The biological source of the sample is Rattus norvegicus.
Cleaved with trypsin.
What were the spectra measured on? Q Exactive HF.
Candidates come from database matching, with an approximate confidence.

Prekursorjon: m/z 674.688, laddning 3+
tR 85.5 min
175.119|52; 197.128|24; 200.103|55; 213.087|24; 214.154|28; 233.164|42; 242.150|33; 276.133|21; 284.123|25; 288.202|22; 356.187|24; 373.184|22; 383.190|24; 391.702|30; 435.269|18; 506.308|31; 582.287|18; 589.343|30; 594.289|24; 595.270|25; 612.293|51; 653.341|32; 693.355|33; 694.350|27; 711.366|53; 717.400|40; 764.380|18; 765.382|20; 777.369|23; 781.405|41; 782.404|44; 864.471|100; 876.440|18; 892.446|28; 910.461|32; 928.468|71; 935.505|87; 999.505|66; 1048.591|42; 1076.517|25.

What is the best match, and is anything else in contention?
- QLSPDAVAQLAFQM[Oxidation]AFLR (firm)

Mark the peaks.
864.47 y7-CH4SO; 935.51 y8-CH4SO; 928.47 y7; 999.51 y8; 200.10 int AQ; 711.37 b7; 175.12 y1; 612.29 b6; 782.40 b8; 1048.59 y9-CH4SO; 781.41 y6; 717.40 y6-CH4SO; 693.36 b7-H2O; 242.15 b2; 910.46 b9; 653.34 y5; 506.31 y4; 589.34 y5-CH4SO; 214.15 a2; 892.45 b9-H2O; 595.27 b6-NH3; 284.12 int PDA; 213.09 int PD; 594.29 b6-H2O; 383.19 int PDAV; 288.20 y2; 276.13 int FQ; 765.38 b8-NH3; 435.27 y3; 582.29 int PDAVAQ